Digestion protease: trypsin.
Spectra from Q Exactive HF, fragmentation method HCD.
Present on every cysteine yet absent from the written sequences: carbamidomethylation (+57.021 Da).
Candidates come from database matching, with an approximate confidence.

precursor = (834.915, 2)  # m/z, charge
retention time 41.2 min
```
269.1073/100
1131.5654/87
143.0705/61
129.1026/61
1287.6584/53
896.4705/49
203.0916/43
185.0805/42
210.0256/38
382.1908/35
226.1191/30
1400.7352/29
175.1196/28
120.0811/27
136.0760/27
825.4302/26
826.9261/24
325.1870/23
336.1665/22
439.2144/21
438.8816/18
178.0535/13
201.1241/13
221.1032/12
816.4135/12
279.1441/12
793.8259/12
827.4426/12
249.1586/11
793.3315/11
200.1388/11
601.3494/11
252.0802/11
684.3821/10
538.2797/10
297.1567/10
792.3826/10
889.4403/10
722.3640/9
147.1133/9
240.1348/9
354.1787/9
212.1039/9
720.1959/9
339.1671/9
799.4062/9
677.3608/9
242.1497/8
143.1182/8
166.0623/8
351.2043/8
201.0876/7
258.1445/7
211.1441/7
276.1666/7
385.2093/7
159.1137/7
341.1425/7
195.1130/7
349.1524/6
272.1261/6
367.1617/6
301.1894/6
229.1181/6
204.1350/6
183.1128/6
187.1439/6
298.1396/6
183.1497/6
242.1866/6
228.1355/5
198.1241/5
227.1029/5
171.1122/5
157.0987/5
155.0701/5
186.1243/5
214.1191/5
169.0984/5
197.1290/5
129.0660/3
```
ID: MHIGVPLETQTGETR - fairly high, 90%
Matched intensity: 29%; Bonds covered: 7 of 14; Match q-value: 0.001; Measured neutral mass: 1667.815 Da; Order not fixed by the main ion series: M1-H2, P6-E8, T9-E13
What each peak is: 175.12 y1; 269.11 b2; 276.17 y2; 382.19 b3; 439.21 b4; 538.28 b5; 792.38 y7; 1131.57 y10; 1287.66 y12; 1400.74 y13